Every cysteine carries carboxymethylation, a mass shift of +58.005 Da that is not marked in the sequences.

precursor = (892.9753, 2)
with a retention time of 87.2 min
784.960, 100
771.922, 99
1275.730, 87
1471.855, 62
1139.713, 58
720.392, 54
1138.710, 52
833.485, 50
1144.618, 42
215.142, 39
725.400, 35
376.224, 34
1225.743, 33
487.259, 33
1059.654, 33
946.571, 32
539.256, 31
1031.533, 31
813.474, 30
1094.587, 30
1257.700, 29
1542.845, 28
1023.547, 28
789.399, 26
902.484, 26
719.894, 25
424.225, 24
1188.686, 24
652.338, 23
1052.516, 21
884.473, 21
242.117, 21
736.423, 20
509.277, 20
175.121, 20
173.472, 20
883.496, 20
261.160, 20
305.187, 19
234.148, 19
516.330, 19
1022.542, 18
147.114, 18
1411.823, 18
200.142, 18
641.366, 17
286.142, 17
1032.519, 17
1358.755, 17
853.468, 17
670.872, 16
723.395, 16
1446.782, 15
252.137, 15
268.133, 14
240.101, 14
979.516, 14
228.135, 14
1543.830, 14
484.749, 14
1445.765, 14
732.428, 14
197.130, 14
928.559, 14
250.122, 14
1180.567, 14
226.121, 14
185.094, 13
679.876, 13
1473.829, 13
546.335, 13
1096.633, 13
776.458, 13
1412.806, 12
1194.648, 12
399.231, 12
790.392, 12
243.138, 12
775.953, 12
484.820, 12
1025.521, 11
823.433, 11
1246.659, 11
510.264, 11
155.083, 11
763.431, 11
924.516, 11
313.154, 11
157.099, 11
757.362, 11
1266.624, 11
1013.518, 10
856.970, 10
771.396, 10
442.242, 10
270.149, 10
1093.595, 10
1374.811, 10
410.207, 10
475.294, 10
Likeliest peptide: ELPSTLLELHLDYNK
Reliability: 0.99
Modifications: none
Theoretical neutral mass: 1783.9356 Da
Precursor mass error: +0.2 ppm
Cleavages seen: 13 of 14
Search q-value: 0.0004
Protein match: Asporin (ASPN, A0A8D1VZA0)
Location: 228-242
Measured neutral mass: 1783.936 Da
Stretches of unproven order: E1-L2
Labelled peaks: y1 at 147.114, a2 at 215.142, b2 at 243.138, y2 at 261.160, int PST-H2O at 268.133, int PST at 286.142, int LPST at 399.231, y3 at 424.225, b5-H2O at 510.264, y4 at 539.256, b6 at 641.366, y5 at 652.338, y11-H2O++ at 670.872, y11++ at 679.876, y12++ at 723.395, y6-H2O at 771.396, y13++ at 771.922, y6 at 789.399, b8 at 883.496, precursor-NH3++ at 884.473, y7 at 902.484, y8-H2O at 1013.518, y8 at 1031.533, y9 at 1144.618, y10 at 1257.700, y11 at 1358.755, y12 at 1445.765, y13 at 1542.845

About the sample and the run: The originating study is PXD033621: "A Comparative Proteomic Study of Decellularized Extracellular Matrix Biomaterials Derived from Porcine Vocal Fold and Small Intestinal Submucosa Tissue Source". Taxon: Sus scrofa. Sample details: material: small intestinal submucosa; treatment: decellularized (commercial). The proteins were cleaved with trypsin. Spectra were acquired on Orbitrap Fusion.